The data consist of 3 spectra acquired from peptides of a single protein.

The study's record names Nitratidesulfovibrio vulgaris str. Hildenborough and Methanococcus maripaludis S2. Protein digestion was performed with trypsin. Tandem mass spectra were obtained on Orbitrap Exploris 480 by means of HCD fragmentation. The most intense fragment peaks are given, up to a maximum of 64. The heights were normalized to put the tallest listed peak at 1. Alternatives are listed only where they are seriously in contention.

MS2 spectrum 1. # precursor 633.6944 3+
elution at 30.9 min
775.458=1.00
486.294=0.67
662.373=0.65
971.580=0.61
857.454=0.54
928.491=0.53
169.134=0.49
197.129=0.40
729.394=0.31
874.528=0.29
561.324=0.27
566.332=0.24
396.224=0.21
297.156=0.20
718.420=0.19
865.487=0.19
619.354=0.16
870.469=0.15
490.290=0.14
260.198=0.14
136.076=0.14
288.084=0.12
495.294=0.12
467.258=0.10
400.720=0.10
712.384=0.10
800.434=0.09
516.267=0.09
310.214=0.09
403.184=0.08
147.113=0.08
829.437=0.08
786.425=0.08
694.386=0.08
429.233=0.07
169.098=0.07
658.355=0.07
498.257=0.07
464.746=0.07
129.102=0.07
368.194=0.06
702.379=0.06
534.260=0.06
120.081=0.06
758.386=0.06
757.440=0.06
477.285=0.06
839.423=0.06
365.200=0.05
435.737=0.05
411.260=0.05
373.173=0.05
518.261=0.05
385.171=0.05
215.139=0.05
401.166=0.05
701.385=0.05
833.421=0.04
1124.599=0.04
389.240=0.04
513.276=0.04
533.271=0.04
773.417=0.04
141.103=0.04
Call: APAQVVYAGAPVITATEIK - 0.95
Annotated peaks:
ion	m/z
y1	147.113
y2	260.198
y3	389.240
y4	490.290
y5	561.324
y6	662.373
y7	775.458
y8	874.528
y9	971.580
y9^2	486.294
b2	169.098
b4	368.194
b5	467.258
b6	566.332
b7	729.394
b8	800.434
b9	857.454
b10	928.491
y1-H2O	129.102
y7-H2O	757.440
y9-H2O^2	477.285
a2	141.103
internal-PV-CO	169.134
internal-PV	197.129
internal-IT	215.139
internal-PAQ	297.156
internal-PVI	310.214
internal-PAQV	396.224
internal-TATE	403.184
internal-PVIT	411.260
internal-PAQVV	495.294
internal-PAQVVY	658.355
immonium Y	136.076

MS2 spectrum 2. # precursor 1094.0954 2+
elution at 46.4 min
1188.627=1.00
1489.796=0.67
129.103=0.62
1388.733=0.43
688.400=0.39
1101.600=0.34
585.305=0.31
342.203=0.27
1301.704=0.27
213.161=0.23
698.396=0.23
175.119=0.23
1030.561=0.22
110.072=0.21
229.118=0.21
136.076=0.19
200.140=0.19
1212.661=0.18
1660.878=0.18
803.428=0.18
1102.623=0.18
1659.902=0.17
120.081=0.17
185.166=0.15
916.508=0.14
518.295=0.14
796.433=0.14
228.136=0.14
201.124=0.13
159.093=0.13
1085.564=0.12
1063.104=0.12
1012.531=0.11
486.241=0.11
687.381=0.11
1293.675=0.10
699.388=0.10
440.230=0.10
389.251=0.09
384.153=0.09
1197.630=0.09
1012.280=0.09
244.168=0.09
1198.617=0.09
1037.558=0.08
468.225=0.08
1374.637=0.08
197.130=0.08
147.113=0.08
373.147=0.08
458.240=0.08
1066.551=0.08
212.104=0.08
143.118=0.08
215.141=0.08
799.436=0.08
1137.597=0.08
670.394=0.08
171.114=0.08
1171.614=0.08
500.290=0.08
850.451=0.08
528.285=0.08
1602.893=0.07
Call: LVEWGITSISANIDAVETIR - 0.99
Annotated peaks:
ion	m/z
y1	175.119
y3	389.251
y4	518.295
y6	688.400
y7	803.428
y8	916.508
y9	1030.561
y10	1101.600
y11	1188.627
y12	1301.704
y13	1388.733
y14	1489.796
y15	1602.893
y16	1659.902
y19^2	1037.558
b2	213.161
b3	342.203
b4	528.285
b5	585.305
b6	698.396
b7	799.436
y4-H2O	500.290
y6-H2O	670.394
y9-H2O	1012.531
y11-NH3	1171.614
a2	185.166
p-NH3^2	1085.564
internal-GI-CO	143.118
internal-GI	171.114
internal-IT-H2O	197.130
internal-NI-CO	200.140
internal-SI	201.124
internal-IT	215.141
internal-NI	228.136
internal-VE	229.118
internal-WGIT	458.240
immonium W	159.093

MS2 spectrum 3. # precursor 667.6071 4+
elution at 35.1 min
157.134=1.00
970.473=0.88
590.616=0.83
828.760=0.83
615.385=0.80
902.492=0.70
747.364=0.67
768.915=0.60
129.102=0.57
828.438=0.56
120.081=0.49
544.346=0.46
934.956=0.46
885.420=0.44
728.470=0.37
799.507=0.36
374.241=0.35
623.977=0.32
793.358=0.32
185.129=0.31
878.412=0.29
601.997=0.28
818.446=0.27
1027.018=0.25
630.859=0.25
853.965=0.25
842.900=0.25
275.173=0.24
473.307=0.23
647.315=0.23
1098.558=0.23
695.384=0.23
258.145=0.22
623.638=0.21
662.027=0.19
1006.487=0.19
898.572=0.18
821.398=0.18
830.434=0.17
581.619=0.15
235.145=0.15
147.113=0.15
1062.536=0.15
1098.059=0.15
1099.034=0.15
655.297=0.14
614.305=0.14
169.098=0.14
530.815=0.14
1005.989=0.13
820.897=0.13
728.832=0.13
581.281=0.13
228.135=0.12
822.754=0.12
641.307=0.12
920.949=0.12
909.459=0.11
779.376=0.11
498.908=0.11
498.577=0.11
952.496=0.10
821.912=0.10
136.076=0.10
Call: AIFYREEKGFDHFEVALAAVVQK - 0.99
Annotated peaks:
ion	m/z
y1	147.113
y2	275.173
y3	374.241
y4	473.307
y5	544.346
y6	615.385
y7	728.470
y8	799.507
y9	898.572
y21^3	828.438
b2	185.129
b7	909.459
b12^2	747.364
b12^3	498.577
b13^2	820.897
b14^2	885.420
b14^3	590.616
b15^2	934.956
b15^3	623.638
b16^2	970.473
b16^3	647.315
b17^2	1027.018
b18^2	1062.536
b19^2	1098.059
y1-H2O	129.102
y2-NH3	258.145
a2	157.134
internal-VQ	228.135
immonium F	120.081
immonium Y	136.076
b12^3+i	498.908
b15^3+i	623.977
b13^2+i	821.398
b19^2+i	1098.558

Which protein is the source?
Phosphoenolpyruvate synthase (ppsA, Q6LY97, Methanococcus maripaludis).

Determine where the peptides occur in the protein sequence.
AIFYREEKGFDHFEVALAAVVQK (164-186), APAQVVYAGAPVITATEIK (449-467), LVEWGITSISANIDAVETIR (720-739).

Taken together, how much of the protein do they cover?
Sequence coverage is 8% (62 of 758 residues).